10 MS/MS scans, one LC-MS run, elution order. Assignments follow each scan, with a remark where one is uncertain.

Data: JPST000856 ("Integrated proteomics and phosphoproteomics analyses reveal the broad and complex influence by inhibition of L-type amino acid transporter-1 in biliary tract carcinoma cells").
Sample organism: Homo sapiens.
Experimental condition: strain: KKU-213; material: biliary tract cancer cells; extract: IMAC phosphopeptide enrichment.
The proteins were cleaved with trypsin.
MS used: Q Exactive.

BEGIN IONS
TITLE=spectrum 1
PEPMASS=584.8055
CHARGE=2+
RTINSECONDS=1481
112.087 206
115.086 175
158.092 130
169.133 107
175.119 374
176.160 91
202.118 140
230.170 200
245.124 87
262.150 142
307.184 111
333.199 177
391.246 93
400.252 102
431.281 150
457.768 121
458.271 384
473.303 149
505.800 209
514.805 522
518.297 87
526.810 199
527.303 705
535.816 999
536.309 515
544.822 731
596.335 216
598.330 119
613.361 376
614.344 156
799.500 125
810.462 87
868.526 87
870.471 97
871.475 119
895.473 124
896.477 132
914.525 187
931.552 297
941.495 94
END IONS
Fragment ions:
- 175.119: y1 +R
- 262.150: y2 +S
- 458.271: y4 +PV
- 473.303: b2 +(tmt)-SR
- 158.092: y1-NH3
- 245.124: y2-NH3
- 527.303: y5-H3PO4
- 598.330: y6-H3PO4
- 613.361: b4-H3PO4
- 307.184: b4-H3PO4++
- 535.816: prec-H3PO4++
- 112.087: imm R-NH3
- 230.170: tag ion
Candidates, best first:
  (tmt)-SRAS(ph)PVSR (99%)
Formula: C42[13C]4H83N15[15N]O17P
Organism: Homo sapiens
Residues the ladder does not order: S1-R2, A3-S4, P5-V6

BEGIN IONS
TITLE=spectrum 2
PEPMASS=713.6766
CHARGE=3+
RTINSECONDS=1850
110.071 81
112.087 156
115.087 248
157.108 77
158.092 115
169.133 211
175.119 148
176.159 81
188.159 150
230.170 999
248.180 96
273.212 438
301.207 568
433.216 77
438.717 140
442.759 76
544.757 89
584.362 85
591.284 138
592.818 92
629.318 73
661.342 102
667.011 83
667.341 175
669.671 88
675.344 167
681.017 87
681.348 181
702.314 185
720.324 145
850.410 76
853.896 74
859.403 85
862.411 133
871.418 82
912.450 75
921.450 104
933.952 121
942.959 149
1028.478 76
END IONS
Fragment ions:
- 175.119: y1 +R
- 433.216: y5
- 591.284: y7 +AS
- 720.324: y8 +E
- 438.717: y9++ +R
- 544.757: y11++ +PD
- 301.207: b1 +(tmt)-A
- 584.362: b4 +PVS
- 442.759: b7++ +GSR
- 853.896: b14++
- 157.108: y1-H2O
- 158.092: y1-NH3
- 702.314: y8-H2O
- 859.403: y9-NH3
- 273.212: a1
- 681.017: prec-H3PO4+++
- 112.087: imm R-NH3
- 230.170: tag ion
- 681.348: prec-H3PO4+++ isotope
Candidates, best first:
  (tmt)-APVSGSRS(ph)PDREASGSGGR (95%)
Formula: C79[13C]4H141N29[15N]O34P
Organism: Homo sapiens
Residues the ladder does not order: P2-S4, G5-R7, P9-D10, A13-S14, G15-G18

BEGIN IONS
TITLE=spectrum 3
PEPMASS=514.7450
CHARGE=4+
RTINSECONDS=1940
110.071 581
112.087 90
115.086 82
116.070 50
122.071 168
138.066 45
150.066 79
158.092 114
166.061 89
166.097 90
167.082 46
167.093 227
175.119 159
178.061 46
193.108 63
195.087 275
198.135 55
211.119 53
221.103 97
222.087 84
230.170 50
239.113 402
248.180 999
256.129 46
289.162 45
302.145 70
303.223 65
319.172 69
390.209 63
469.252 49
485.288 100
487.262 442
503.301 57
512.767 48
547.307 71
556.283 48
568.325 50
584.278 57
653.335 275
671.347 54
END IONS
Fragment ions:
- 175.119: y1 +R
- 319.172: y3 +SG
- 390.209: y4 +A
- 487.262: y5 +P
- 671.347: y7 +PS
- 158.092: y1-NH3
- 302.145: y3-NH3
- 469.252: y5-H2O
- 556.283: y6-H2O
- 653.335: y7-H2O
- 512.767: y11-H3PO4++
- 256.129: int(SPA)
- 110.071: imm H
- 112.087: imm R-NH3
- 230.170: tag ion
Candidates, best first:
  (tmt)-T(ph)HTTALAGRS(ph)PSPASGR (60%)
  (tmt)-T(ph)HTTALAGRSPS(ph)PASGR (10%)
  (tmt)-THT(ph)TALAGRS(ph)PSPASGR (5%)
The fragments leave the site open.

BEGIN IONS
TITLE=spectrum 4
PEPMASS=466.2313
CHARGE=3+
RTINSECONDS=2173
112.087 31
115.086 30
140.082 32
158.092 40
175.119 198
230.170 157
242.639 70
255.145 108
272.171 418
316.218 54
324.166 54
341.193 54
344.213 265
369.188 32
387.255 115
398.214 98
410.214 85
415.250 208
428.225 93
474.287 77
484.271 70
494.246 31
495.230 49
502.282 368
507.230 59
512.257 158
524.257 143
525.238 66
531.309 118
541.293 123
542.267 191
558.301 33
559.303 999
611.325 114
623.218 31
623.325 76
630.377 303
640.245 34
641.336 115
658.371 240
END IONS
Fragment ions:
- 175.119: y1 +R
- 272.171: y2 +P
- 640.245: y5 +NSS(ph)
- 344.213: b1 +(tmt)-N
- 415.250: b2 +A
- 502.282: b3 +S
- 559.303: b4 +G
- 658.371: b5 +V
- 158.092: y1-NH3
- 255.145: y2-NH3
- 341.193: y3-H3PO4
- 428.225: y4-H3PO4
- 623.218: y5-NH3
- 484.271: b3-H2O
- 541.293: b4-H2O
- 316.218: a1
- 387.255: a2
- 474.287: a3
- 531.309: a4
- 630.377: a5
- 112.087: imm R-NH3
- 230.170: tag ion
Candidates, best first:
  (tmt)-NASGVVNSS(ph)PR (98%)
Formula: C51[13C]4H95N17[15N]O22P
Organism: Homo sapiens
Residues the ladder does not order: N7-S9

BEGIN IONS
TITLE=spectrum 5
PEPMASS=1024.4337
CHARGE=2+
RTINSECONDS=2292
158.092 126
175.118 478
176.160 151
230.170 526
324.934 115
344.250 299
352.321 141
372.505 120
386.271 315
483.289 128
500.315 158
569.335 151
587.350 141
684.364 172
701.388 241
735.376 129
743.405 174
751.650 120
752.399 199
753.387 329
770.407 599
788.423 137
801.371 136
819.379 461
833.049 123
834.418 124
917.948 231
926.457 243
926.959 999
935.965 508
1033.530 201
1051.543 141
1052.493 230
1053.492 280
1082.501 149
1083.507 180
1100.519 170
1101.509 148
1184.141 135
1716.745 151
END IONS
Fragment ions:
- 175.118: y1 +R
- 819.379: y7
- 386.271: b1 +(tmt)-R
- 500.315: b2 +N
- 587.350: b3 +S
- 701.388: b4 +N
- 158.092: y1-NH3
- 801.371: y7-H2O
- 1082.501: y10-H3PO4
- 483.289: b2-NH3
- 569.335: b3-H2O
- 684.364: b4-NH3
- 770.407: b5-H3PO4
- 230.170: tag ion
- 1083.507: y10-H3PO4 isotope
Candidates, best first:
  (tmt)-RNSNS(ph)PPS(ph)PSSMNQR (75%)
  (tmt)-RNSNSPPS(ph)PSS(ph)MNQR (10%)
  (tmt)-RNSNSPPS(ph)PS(ph)SMNQR (5%)
  (tmt)-RNSNS(ph)PPSPSS(ph)MNQR (5%)
The fragments leave the site open.
Organism: Homo sapiens

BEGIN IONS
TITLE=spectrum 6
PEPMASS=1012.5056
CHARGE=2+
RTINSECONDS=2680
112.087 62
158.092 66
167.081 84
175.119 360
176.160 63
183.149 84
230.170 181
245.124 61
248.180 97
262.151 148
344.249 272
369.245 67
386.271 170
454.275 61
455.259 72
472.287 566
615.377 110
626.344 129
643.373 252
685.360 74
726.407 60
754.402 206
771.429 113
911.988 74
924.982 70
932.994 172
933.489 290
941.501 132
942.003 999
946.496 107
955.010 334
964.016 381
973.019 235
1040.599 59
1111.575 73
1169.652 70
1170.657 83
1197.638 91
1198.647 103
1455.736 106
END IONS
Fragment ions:
- 175.119: y1 +R
- 262.151: y2 +S
- 472.287: y4 +PI
- 386.271: b1 +(tmt)-R
- 643.373: b3 +QE
- 771.429: b4 +Q
- 1197.638: b8
- 158.092: y1-NH3
- 245.124: y2-NH3
- 454.275: y4-H2O
- 455.259: y4-NH3
- 626.344: b3-NH3
- 754.402: b4-NH3
- 615.377: a3
- 1169.652: a8
- 112.087: imm R-NH3
- 230.170: tag ion
- 1170.657: a8 isotope
- 1198.647: b8 isotope
Candidates, best first:
  (tmt)-RQEQPSIESTS(ph)PISR (90%)
Formula: C78[13C]4H140N24[15N]O32P
Organism: Homo sapiens
Residues the ladder does not order: Q2-E3, P5-E8, S9-S11, P12-I13

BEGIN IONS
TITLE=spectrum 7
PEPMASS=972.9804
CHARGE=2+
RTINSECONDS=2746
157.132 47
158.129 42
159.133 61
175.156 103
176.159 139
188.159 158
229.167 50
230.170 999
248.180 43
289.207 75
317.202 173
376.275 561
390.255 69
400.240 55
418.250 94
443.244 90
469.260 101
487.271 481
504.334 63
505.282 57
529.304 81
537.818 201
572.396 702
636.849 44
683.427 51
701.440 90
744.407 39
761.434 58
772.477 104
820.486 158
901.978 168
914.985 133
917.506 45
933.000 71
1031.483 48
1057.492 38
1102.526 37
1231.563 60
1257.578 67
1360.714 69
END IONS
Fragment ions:
- 376.275: y1 +K(tmt)
- 572.396: y3 +PV
- 701.440: y4 +E
- 772.477: y5 +A
- 1360.714: y11
- 317.202: b1 +(tmt)-S
- 418.250: b2 +T
- 683.427: y4-H2O
- 400.240: b2-H2O
- 487.271: b3-H3PO4
- 289.207: a1
- 390.255: a2
- 230.170: tag ion
Candidates, best first:
  (tmt)-STS(ph)PSTSSEAEPVK(tmt) (65%)
  (tmt)-STSPS(ph)TSSEAEPVK(tmt) (15%)
  (tmt)-STSPST(ph)SSEAEPVK(tmt) (5%)
  (tmt)-STSPSTS(ph)SEAEPVK(tmt) (5%)
The fragments leave the site open.
Organism: Homo sapiens

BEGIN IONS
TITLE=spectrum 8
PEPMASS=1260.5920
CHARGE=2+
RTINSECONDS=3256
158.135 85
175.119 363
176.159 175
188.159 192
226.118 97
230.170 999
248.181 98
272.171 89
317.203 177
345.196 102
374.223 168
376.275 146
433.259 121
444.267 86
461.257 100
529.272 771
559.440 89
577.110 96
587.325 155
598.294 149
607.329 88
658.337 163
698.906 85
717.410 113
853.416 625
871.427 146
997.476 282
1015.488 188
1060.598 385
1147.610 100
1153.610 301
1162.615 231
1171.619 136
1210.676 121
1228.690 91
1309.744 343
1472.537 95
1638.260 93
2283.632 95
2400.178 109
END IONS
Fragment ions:
- 175.119: y1 +R
- 529.272: y4 +PQE
- 317.203: b1 +(tmt)-S
- 374.223: b2 +G
- 461.257: b3 +S
- 598.294: y5-H3PO4
- 853.416: y8-H3PO4
- 1210.676: y9-H3PO4
- 1309.744: y10-H3PO4
- 658.337: b5-H3PO4
- 1015.488: b8-H3PO4
- 433.259: a3
- 226.118: int(PQ)
- 230.170: tag ion
Candidates, best first:
  (tmt)-SGSS(ph)QELDVK(tmt)PSAS(ph)PQER (95%)
Formula: C93[13C]8H170N26[15N]2O42P2
Organism: Homo sapiens
Residues the ladder does not order: S4-S14, P15-E17

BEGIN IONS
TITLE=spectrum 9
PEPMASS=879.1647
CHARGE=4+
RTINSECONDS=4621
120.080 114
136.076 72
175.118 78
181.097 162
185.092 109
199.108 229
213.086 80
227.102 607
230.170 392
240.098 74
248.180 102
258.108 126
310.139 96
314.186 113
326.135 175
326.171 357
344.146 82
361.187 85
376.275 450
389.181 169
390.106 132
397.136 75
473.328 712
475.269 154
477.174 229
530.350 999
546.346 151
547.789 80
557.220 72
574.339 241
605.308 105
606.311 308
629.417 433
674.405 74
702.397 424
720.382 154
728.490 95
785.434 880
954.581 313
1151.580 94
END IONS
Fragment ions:
- 376.275: y1 +K(tmt)
- 473.328: y2 +P
- 530.350: y3 +G
- 629.417: y4 +V
- 728.490: y5 +V
- 954.581: y7 +PE
- 475.269: b3 +(tmt)-TGS
- 574.339: b4 +V
- 702.397: b5 +Q
- 785.434: b6-H3PO4
- 546.346: a4
- 674.405: a5
- 185.092: int(PD-CO)
- 199.108: int(PE-CO)
- 213.086: int(PD)
- 227.102: int(PE)
- 258.108: int(DAA)
- 310.139: int(PPD)
- 326.135: int(EVD-H2O)
- 326.171: int(PDL)
- 344.146: int(EVD)
- 230.170: tag ion
Candidates, best first:
  (tmt)-TGSVQT(ph)PPDLES(ph)SEEVDAAEGAPEVVGPK(tmt) (45%)
  (tmt)-TGSVQT(ph)PPDLESS(ph)EEVDAAEGAPEVVGPK(tmt) (40%)
The fragments leave the site open.
Organism: Homo sapiens

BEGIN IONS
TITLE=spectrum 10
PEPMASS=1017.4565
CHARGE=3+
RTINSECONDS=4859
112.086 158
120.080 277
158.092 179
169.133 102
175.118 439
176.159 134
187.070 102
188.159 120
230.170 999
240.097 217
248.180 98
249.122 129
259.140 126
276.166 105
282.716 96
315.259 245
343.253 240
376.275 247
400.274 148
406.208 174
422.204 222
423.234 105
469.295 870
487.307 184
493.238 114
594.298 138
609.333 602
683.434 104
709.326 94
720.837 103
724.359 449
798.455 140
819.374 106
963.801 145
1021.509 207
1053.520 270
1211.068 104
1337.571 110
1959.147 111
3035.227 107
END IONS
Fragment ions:
- 175.118: y1 +R
- 276.166: y2 +T
- 423.234: y3 +F
- 609.333: y5 +SV
- 724.359: y6 +D
- 343.253: b1 +(tmt)-L
- 400.274: b2 +G
- 487.307: b3 +S
- 683.434: b5 +PV
- 798.455: b6 +D
- 158.092: y1-NH3
- 259.140: y2-NH3
- 406.208: y3-NH3
- 469.295: b3-H2O
- 315.259: a1
- 249.122: int(FT)
- 112.086: imm R-NH3
- 120.080: imm F
- 230.170: tag ion
Candidates, best first:
  (tmt)-LGSPVDNLEDM(ox)DRDDLT(ph)DDSVFTR (60%)
  (tmt)-LGS(ph)PVDNLEDM(ox)DRDDLTDDSVFTR (25%)
The fragments leave the site open.
Organism: Homo sapiens